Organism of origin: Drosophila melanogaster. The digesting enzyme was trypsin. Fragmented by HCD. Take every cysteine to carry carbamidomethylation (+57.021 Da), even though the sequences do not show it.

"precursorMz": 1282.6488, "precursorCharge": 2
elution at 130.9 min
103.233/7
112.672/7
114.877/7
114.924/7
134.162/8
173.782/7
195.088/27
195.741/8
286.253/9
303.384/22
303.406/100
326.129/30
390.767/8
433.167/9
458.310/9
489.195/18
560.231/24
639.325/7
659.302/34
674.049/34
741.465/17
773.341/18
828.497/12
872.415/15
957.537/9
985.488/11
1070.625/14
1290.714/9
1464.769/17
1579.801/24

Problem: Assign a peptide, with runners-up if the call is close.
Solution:
- GHMYAVNVLDSSGYIESPSVILGR - very strong, 99%

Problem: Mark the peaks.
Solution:
- b2, 195.09
- b3, 326.13
- y4, 458.31
- b4, 489.20
- b5, 560.23
- b6, 659.30
- y7, 741.47
- b7, 773.34
- y8, 828.50
- b8, 872.42
- y9, 957.54
- b9, 985.49
- y10, 1070.63
- y12, 1290.71
- y14, 1464.77
- y15, 1579.80

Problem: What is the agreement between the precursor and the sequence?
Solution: We calculate m/z 1282.6443, so the error is +3.5 ppm.